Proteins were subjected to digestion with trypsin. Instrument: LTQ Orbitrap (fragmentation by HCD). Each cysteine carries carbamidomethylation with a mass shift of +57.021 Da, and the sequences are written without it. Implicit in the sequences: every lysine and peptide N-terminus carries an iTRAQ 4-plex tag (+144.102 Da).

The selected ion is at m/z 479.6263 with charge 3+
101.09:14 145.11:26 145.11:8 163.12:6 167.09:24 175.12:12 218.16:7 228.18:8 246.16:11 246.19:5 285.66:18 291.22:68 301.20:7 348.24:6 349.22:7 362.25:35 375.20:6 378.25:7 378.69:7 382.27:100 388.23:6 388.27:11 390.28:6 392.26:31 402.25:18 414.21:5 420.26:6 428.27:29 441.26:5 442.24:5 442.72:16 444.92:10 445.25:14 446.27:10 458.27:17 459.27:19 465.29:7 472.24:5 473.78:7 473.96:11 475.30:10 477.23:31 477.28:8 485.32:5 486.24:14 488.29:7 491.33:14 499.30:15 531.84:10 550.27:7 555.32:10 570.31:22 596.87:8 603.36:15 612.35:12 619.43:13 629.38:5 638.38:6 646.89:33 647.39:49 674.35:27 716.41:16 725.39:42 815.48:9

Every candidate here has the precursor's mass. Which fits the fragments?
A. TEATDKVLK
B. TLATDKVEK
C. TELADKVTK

C = TELADKVTK.

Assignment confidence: confident
Annotated peaks: [(382.27, "y4 2+"), (291.22, "y1"), (392.26, "y2"), (674.35, "b5"), (145.11, "whole tag"), (459.27, "internal ADK"), (491.33, "y3"), (473.96, "p-NH3 3+"), (246.16, "b1"), (531.84, "y7 2+"), (475.30, "y6 2+"), (218.16, "a1"), (488.29, "b3"), (473.78, "b6 2+"), (375.20, "b2")]